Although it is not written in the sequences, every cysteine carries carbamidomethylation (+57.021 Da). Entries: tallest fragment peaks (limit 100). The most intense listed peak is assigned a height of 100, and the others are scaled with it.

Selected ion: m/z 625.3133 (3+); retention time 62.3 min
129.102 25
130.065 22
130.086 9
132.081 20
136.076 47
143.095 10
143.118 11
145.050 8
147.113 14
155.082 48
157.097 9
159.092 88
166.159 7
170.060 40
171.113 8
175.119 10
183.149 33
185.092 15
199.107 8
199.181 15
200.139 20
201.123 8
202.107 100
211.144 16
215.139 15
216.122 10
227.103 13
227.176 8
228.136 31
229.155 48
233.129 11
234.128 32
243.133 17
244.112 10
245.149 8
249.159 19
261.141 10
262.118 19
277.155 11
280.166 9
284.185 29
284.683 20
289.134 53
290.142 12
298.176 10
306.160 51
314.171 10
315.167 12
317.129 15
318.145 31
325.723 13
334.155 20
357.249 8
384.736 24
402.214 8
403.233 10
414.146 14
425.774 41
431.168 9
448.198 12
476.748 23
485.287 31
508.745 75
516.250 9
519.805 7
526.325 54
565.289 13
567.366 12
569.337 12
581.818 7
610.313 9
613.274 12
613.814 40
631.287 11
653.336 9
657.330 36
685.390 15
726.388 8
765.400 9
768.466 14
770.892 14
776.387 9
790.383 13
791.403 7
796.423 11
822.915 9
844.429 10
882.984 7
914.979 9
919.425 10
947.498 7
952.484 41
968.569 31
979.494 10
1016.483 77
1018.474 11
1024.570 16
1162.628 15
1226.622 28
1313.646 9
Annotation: y(1) +K 147.11, y(6) 790.38, y(7) +E 919.43, y(8) +P 1016.48, y(8)^2 508.75, y(9)^2 +L 565.29, y(10) +P 1226.62, y(10)^2 613.81, y(11) +S 1313.65, y(11)^2 657.33, y(13)^2 +NL 770.89, y(14)^2 +F 844.43, b(2) +WF 334.16, b(3) +N 448.20, y(1)-18 129.10, y(1)-17 130.09, y(6)-64 726.39, y(8)-64 952.48, y(8)-64^2 476.75, y(10)-64 1162.63, y(10)-64^2 581.82, b(3)-17 431.17, b(5)-17 631.29, a(2) 306.16, internal-LSP-18 280.17, internal-LSP 298.18, internal-NLS 315.17, imm. W 159.09
Best hit: WFNLSPLPENM[Oxidation]RPEK 0.99
Molecular formula: C85H128N22O24S
Calculated mass: 1872.9193 Da
Matched intensity: 34%
Species: Ectocarpus siliculosus
Observed mass: 1872.918 Da
Residues whose order the peaks leave open: N10-E14

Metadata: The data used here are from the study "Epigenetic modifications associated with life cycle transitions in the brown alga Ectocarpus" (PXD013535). The sample analysed here came from Ectocarpus siliculosus. Sample conditions: strain: Ec32; material: histones from isolated nuclei; extract: acid-extracted histones, SDS-PAGE gel band, protease digest. The enzyme used for digestion was trypsin. The measurements used Q Exactive HF-X as the mass spectrometer and HCD for fragmentation.